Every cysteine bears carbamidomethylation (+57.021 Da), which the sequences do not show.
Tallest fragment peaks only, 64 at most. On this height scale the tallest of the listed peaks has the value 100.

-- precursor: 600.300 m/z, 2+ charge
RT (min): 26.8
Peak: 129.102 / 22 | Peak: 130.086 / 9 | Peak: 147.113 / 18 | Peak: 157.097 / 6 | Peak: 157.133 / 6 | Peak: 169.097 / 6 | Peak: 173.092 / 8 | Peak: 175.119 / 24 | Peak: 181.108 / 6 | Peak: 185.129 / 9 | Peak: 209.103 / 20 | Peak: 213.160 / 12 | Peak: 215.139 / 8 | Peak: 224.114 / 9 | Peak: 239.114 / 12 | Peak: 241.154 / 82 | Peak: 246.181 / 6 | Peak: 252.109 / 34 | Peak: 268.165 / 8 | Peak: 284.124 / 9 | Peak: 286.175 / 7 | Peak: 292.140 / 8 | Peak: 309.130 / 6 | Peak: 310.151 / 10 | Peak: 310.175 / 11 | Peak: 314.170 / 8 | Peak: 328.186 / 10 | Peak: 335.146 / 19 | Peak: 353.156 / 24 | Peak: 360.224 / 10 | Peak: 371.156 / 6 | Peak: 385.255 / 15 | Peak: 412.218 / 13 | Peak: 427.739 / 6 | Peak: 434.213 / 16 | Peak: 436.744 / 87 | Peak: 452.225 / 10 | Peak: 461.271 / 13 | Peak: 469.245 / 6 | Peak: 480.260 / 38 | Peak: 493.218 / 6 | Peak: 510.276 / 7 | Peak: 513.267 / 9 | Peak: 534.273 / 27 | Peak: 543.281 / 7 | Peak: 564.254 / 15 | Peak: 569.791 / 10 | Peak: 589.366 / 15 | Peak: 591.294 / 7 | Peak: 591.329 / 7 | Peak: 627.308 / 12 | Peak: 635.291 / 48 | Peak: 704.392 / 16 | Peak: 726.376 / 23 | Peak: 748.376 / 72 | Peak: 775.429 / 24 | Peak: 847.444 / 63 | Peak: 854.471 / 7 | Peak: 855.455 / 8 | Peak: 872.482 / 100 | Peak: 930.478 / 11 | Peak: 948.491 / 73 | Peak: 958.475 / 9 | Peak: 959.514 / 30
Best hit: (carb)-AHTVLAASCAR [99%]
PTMs: carbamylation on the N-terminus; Monoisotopic mass: 1198.5877 Da; Share of listed intensity explained: 37%; Protein match: Protein THEM6 (THEM6, Q8WUY1); Protein positions: 96-106; Neutral mass: 1198.585 Da; Residues the ladder does not order: S8-A10
Fragment matches: 175.119 is y1 | 224.114 is a2 | 252.109 is b2 | 335.146 is b3-H2O | 353.156 is b3 | 434.213 is b4-H2O | 452.225 is b4 | 493.218 is y4 | 534.273 is y10-H2O++ | 543.281 is y10++ | 564.254 is y5 | 591.294 is parent-H2O++ | 635.291 is y6 | 748.376 is y7 | 847.444 is y8 | 930.478 is y9-H2O | 948.491 is y9

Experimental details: Sample source (organism): Homo sapiens. Digestion was done with trypsin. Dissociation method: HCD.